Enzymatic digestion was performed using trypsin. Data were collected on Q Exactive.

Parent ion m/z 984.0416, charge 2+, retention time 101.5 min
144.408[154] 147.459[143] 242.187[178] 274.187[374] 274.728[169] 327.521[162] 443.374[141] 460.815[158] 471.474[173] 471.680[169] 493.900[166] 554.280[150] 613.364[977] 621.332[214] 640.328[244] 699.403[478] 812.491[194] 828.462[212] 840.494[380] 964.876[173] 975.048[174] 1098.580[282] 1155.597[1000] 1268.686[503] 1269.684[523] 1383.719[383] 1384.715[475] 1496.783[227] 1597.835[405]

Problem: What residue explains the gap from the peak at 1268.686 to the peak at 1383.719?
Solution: The gap is 115.033, which matches aspartate (D), residue mass 115.027.

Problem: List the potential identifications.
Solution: KLQTLDLGEEGGIPLEVR - almost certain

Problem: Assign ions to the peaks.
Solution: [(242.187, "b2"), (274.187, "y2"), (613.364, "y5"), (621.332, "b12^2"), (699.403, "b6"), (812.491, "b7"), (840.494, "y8"), (975.048, "p-18^2"), (1098.580, "y10"), (1155.597, "y11"), (1268.686, "y12"), (1269.684, "y12 iso1"), (1383.719, "y13"), (1384.715, "y13 iso1"), (1496.783, "y14"), (1597.835, "y15")]

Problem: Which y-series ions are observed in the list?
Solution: y2, y5, y8, y10, y11, y12, y13, y14 and y15.

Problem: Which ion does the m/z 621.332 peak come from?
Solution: The ion at m/z 621.332 is b12^2, corresponding to the first 12 residues (KLQTLDLGEEGG), charge 2+.